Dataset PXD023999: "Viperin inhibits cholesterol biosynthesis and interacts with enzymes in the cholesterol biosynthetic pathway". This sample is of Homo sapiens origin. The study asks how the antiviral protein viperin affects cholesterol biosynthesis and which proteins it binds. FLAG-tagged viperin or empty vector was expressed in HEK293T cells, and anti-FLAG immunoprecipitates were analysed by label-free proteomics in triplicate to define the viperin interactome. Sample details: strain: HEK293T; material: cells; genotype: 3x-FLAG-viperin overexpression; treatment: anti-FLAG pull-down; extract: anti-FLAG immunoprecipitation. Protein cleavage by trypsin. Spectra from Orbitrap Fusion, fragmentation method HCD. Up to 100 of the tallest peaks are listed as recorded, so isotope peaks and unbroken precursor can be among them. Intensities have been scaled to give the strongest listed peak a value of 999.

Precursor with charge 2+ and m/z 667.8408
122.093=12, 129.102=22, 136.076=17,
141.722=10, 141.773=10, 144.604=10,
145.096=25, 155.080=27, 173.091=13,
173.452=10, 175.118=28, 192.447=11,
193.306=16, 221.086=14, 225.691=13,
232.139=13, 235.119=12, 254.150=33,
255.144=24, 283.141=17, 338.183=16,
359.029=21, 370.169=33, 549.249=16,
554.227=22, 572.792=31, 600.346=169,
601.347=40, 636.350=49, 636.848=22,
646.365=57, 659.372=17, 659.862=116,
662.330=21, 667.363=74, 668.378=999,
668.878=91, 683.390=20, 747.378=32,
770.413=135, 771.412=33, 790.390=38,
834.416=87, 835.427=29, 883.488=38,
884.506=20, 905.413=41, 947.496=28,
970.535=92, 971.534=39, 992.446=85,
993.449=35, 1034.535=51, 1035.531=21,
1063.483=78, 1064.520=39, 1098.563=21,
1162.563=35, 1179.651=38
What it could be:
1. ATQSLSM(+15.99)PASLGR: 99%
Modified residues: oxidation on M7
Elemental formula: C54H95N17O20S
Monoisotopic mass: 1333.6660 Da
Precursor mass error: +0.8 ppm
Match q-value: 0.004
Observed mass: 1333.667 Da
Fragment annotation: 145.096 is a2, 155.080 is b2-H2O, 173.091 is b2, 175.118 is y1, 232.139 is y2, 283.141 is b3-H2O, 370.169 is b4-H2O, 572.792 is y11-H2O²⁺, 600.346 is y6, 601.347 is y6 M+1, 747.378 is y7, 770.413 is y8-CH4SO, 771.412 is y8-CH4SO M+1, 834.416 is y8, 835.427 is y8 M+1, 947.496 is y9, 970.535 is y10-CH4SO, 971.534 is y10-CH4SO M+1, 1034.535 is y10, 1035.531 is y10 M+1